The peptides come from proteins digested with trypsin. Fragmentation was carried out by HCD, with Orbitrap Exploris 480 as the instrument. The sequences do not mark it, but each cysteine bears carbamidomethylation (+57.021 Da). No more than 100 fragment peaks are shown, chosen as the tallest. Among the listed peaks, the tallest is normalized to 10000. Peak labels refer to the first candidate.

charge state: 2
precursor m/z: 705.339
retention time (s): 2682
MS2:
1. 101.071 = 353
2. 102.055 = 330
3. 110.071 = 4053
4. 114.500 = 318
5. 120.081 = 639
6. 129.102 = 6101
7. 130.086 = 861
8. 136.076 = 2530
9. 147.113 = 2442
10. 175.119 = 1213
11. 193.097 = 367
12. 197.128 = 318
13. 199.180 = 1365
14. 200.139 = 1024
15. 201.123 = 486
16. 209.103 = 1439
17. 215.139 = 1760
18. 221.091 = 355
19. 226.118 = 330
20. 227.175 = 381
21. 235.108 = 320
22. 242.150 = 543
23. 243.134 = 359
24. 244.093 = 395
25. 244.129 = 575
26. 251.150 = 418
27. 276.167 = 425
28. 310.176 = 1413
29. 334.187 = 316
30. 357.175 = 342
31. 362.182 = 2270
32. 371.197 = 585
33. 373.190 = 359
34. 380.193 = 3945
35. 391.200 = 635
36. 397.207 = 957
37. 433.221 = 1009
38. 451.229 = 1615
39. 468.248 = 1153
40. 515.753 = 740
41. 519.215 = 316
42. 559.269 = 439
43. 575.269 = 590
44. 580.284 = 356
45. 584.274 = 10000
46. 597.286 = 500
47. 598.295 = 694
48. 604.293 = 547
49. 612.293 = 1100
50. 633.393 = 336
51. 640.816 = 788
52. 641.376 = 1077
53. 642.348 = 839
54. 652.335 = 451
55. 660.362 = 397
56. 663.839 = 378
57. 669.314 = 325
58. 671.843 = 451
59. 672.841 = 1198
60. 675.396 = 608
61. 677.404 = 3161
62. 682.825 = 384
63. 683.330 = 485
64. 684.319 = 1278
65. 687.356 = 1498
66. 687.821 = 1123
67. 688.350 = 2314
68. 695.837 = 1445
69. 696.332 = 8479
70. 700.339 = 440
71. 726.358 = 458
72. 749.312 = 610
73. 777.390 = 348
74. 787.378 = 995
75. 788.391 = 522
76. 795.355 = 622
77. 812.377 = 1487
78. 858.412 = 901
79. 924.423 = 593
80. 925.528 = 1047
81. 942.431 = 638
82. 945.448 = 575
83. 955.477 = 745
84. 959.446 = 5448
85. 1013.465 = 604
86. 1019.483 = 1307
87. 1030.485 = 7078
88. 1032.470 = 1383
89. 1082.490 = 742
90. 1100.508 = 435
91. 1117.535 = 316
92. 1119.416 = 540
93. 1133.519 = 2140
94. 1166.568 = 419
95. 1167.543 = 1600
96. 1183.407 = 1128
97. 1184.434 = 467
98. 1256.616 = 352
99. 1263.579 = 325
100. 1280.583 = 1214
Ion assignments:
y1+ 147.113
y2+ 310.176
y3+ 397.207
y4+ 468.248
y5+ 597.286
y6+ 684.319
y7+ 812.377
y8+ 959.446
y9+ 1030.485
y10+ 1167.543
y10++ 584.274
y11++ 640.816
b2+ 243.134
b3+ 380.193
b4+ 451.229
b5+ 598.295
b6+ 726.358
b8+ 942.431
b9+ 1013.465
b10+ 1100.508
y1-H2O+ 129.102
y1-NH3+ 130.086
y7-NH3+ 795.355
y10-H2O++ 575.269
b3-H2O+ 362.182
b4-H2O+ 433.221
b5-H2O+ 580.284
b8-H2O+ 924.423
b10-H2O+ 1082.490
a1+ 102.055
a2+ 215.139
precursor-H2O++ 696.332
internal-HA 209.103
internal-IH 251.150
imm(Q) 101.071
imm(H) 110.071
imm(F) 120.081
imm(Y) 136.076
Best hit: EIHAFQSEASYK
Reliability: 99%
Modifications: none
Calculated mass: 1408.6623 Da
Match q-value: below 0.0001
Protein match: DNA topoisomerase 1 (topA, A0A139L1X4)
Position in protein: 191-202
Organism: Bacteroides intestinalis
Order taken from the database: none